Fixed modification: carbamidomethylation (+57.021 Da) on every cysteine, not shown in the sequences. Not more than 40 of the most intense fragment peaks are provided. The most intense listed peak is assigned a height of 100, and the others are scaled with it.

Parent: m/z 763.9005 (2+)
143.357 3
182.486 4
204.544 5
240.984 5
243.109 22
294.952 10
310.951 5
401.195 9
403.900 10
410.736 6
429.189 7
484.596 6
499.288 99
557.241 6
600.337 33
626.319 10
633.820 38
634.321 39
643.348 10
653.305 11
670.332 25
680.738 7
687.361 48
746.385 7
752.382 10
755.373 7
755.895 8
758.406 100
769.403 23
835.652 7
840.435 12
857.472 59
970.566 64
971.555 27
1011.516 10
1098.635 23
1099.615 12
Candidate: GNAWQLVASTPPASK (99%)
Modified residues: none; Theoretical neutral mass: 1525.7889 Da; Error: -1.6 ppm; Intensity explained: 67%; Protein match: Transcription factor Sp4 (SP4, Q02446); Organism: Homo sapiens; Neutral mass: 1525.786 Da; Order not shown by the fragments: G1-A3, P11-K15
Peaks accounted for: 499.288 -> y5 | 600.337 -> y6 | 687.361 -> y7 | 758.406 -> y8 | 857.472 -> y9 | 970.566 -> y10 | 243.109 -> b3 | 429.189 -> b4 | 557.241 -> b5 | 670.332 -> b6 | 769.403 -> b7 | 840.435 -> b8 | 653.305 -> b6-NH3 | 752.382 -> b7-NH3 | 401.195 -> a4

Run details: This one is from Homo sapiens. Acquired with HCD fragmentation.